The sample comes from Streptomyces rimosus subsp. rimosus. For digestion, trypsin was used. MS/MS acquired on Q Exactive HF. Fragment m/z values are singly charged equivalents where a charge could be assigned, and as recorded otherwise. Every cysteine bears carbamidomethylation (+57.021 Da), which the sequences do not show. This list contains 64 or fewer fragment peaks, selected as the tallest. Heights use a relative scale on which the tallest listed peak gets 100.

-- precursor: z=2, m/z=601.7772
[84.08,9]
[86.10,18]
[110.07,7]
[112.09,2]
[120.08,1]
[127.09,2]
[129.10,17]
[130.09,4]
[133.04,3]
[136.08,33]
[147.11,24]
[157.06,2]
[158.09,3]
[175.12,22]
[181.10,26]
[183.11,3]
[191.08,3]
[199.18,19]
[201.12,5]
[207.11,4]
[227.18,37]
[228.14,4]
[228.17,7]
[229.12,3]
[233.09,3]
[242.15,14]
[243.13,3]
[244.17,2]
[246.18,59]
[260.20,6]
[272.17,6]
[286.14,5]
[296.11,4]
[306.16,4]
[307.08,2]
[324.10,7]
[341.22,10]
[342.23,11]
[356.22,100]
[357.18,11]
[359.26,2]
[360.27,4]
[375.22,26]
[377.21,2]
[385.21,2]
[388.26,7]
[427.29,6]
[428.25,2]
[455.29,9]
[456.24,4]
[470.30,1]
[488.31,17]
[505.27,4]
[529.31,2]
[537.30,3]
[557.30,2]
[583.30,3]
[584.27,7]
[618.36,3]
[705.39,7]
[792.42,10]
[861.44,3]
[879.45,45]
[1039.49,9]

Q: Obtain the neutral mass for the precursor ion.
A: With 1.00728 as the proton mass, (m/z − 1.00728) × 2 = 1201.540 Da.

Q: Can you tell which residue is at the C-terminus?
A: The residue is arginine (R).

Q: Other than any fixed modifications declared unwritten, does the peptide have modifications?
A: None.

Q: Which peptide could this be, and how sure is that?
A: YCSSSLQTTR
Assignment confidence: 99%
Not ruled out: none close

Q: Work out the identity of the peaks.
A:
175.12,y(1)
377.21,y(3)
505.27,y(4)
618.36,y(5)
705.39,y(6)
792.42,y(7)
879.45,y(8)
1039.49,y(9)
324.10,b(2)
158.09,y(1)-NH3
861.44,y(8)-H2O
296.11,a(2)
86.10,imm. L/I
112.09,imm. R-NH3
133.04,imm. C(cam)
136.08,imm. Y